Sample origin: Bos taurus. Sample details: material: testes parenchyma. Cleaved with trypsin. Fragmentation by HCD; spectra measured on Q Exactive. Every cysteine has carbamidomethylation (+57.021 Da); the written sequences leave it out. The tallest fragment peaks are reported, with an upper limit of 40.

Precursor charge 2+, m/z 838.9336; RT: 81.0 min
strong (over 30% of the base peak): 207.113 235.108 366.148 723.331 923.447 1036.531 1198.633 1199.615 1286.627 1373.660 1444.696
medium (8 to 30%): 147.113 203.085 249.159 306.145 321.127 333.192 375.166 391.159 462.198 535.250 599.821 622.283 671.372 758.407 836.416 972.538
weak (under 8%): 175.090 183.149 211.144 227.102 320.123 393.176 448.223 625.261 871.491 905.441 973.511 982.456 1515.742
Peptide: AMYLPETLSPADQLK
Assignment confidence: secure
Modified residues: none
Precursor mass error: +2.1 ppm
Intensity explained: 22%
Fragment ions: 1198.633 -> y11, 366.148 -> b3, 203.085 -> b2, 671.372 -> y6, 758.407 -> y7, 599.821 -> y11(2+), 147.113 -> y1, 972.538 -> y9, 871.491 -> y8, 175.090 -> a2
Likely also present: YAASSYLSLTSSDWK [z=2] - 235.108 -> b2, 306.145 -> b3, 333.192 -> y2, 393.176 -> b4, 448.223 -> y3, 535.250 -> y4, 622.283 -> y5, 723.331 -> y6, 836.416 -> y7, 923.447 -> y8, 1036.531 -> y9, 1286.627 -> y11, 1373.660 -> y12, 1444.696 -> y13, 1515.742 -> y14